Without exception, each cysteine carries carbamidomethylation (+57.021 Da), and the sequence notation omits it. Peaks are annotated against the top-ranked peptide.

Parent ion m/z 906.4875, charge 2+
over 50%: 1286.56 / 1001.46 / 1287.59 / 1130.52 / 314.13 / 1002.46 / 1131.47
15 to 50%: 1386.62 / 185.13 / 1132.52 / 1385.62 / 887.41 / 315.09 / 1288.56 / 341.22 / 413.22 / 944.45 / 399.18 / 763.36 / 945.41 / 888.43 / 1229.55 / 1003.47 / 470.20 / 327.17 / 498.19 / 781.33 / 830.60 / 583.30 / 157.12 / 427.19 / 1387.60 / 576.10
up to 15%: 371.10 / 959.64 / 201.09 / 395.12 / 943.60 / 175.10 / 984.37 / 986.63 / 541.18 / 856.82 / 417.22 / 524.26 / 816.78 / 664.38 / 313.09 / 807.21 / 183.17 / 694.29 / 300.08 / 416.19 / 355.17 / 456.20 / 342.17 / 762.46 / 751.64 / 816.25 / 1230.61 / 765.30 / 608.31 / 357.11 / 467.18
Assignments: 175.10: y1 | 416.19: y4 | 576.10: y5 | 887.41: y8 | 944.45: y9 | 1001.46: y10 | 1130.52: y11 | 1229.55: y12 | 1286.56: y13 | 1385.62: y14 | 185.13: b2 | 314.13: b3 | 427.19: b4 | 583.30: b6 | 341.22: y3-H2O | 664.38: b7-H2O | 157.12: a2 | 498.19: a5 | 399.18: a4 or y4-NH3 | 888.43: y8+i | 945.41: y9+i | 1002.46: y10+i | 1131.47: y11+i | 1230.61: y12+i | 1287.59: y13+i
Candidate: IAEIVGVEGGPTICGLAR (0.99)
PTMs: only the fixed ones; Monoisotopic mass: 1810.9611 Da; Intensity explained: 60%; Cleavages seen: 12 of 17; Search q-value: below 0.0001; From protein: 2-isopropylmalate synthase (leuA, Q112U2); Location: 64-81; Protein's organism: Trichodesmium erythraeum; Precursor neutral mass: 1810.960 Da

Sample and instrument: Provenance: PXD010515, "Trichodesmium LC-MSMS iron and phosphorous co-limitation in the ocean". Taxonomy: Trichodesmium erythraeum IMS101. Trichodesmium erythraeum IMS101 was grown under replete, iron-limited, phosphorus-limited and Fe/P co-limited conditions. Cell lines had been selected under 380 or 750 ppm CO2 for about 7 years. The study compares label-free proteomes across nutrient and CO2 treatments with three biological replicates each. The sample: strain: IMS101. The sample was digested using trypsin. Spectrometer: Orbitrap Fusion. Fragment masses are of low resolution, good to about 0.5 m/z.